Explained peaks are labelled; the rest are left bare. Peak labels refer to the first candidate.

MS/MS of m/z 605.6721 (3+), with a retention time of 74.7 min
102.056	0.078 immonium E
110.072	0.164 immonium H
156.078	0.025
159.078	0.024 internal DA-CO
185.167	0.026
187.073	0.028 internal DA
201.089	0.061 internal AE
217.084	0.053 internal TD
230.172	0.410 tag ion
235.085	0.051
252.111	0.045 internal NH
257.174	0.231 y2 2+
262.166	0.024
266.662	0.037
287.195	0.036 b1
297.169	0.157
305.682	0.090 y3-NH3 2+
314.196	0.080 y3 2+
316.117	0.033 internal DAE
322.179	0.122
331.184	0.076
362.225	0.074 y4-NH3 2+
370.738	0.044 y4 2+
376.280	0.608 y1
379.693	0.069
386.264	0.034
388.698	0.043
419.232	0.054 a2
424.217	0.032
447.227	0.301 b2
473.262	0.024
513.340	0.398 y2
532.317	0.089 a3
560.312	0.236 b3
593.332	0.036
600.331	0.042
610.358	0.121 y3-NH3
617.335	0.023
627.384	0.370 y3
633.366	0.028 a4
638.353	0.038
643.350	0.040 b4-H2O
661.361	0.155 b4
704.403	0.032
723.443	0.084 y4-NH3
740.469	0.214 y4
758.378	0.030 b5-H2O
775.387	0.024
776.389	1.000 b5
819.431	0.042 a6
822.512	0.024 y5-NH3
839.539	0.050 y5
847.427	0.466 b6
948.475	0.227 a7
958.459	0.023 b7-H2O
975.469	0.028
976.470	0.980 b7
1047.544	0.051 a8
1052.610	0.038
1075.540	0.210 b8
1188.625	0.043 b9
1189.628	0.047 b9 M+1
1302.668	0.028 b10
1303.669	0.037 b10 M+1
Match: (tmt)-GC(cam)LTDAEVLNHK(tmt) (near certain)
Mods: a TMT 6/10/11-plex tag on the N-terminus, carbamidomethylation on C2 and a TMT 6/10/11-plex tag on K12; Calculated monoisotopic mass: 1813.9762 Da; Explained intensity: 88%; Bond coverage: 11 of 11; Source protein: Altronate dehydratase (Dhaf_4418, B8FVM1)

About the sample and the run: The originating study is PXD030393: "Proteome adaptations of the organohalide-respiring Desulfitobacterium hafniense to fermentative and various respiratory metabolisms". The specimen is from Desulfitobacterium hafniense DCB-2. Sample details: strain: DCB-2; material: cells; extract: OFF-Gel peptide fraction; fraction: 05. The digest was prepared with trypsin. Setup: Orbitrap Fusion Lumos, HCD.